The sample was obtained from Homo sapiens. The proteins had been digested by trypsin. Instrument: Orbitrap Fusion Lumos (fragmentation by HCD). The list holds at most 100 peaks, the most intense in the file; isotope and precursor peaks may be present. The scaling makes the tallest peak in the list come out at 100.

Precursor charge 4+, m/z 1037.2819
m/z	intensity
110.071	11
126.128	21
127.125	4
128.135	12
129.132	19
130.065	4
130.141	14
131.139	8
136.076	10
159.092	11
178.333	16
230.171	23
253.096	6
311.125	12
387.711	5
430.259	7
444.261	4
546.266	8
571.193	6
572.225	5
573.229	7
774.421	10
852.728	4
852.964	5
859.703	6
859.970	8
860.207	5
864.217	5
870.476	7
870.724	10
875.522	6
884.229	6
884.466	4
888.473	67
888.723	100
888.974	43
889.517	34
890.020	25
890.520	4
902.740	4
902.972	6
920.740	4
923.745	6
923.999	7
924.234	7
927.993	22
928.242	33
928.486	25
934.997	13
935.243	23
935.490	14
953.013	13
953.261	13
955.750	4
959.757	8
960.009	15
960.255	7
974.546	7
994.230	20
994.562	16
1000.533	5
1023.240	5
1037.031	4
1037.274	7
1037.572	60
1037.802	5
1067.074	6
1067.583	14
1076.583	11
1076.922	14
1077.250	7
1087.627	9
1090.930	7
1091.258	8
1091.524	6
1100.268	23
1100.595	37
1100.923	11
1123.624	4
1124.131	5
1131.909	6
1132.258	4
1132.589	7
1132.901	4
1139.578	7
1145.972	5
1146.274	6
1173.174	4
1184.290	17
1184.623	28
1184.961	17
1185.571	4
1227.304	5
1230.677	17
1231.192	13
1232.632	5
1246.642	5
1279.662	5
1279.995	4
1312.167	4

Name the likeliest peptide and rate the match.
1. SAEK(tmt)EISLWFK(tmt)PEELVDYK(tmt)SC(cam)AHDWVYE (prob. 99%)

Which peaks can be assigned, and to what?
- 311.13: y(2)+
- 774.42: b(5)+
- 387.71: b(5)++
- 444.26: b(6)++
- 974.55: b(7)+
- 1087.63: b(8)+
- 889.52: b(11)++
- 1067.07: b(14)++
- 1123.62: b(15)++
- 1173.17: b(16)++
- 1230.68: b(17)++
- 994.23: b(19)+++
- 1023.24: b(20)+++
- 1076.58: b(21)+++
- 1100.27: b(22)+++
- 1184.29: b(24)+++
- 870.48: b(6)-NH3+
- 110.07: imm H
- 136.08: imm Y
- 159.09: imm W
- 230.17: whole tag
- 126.13: tag reporter
- 127.13: tag reporter
- 128.14: tag reporter
- 129.13: tag reporter
- 130.14: tag reporter
- 131.14: tag reporter
- 890.02: b(11)++ isotope
- 890.52: b(11)++ 2nd isotope
- 994.56: b(19)+++ isotope
- 1067.58: b(14)++ isotope
- 1076.92: b(21)+++ isotope
- 1077.25: b(21)+++ 2nd isotope
- 1100.60: b(22)+++ isotope
- 1100.92: b(22)+++ 2nd isotope
- 1124.13: b(15)++ isotope
- 1184.62: b(24)+++ isotope
- 1184.96: b(24)+++ 2nd isotope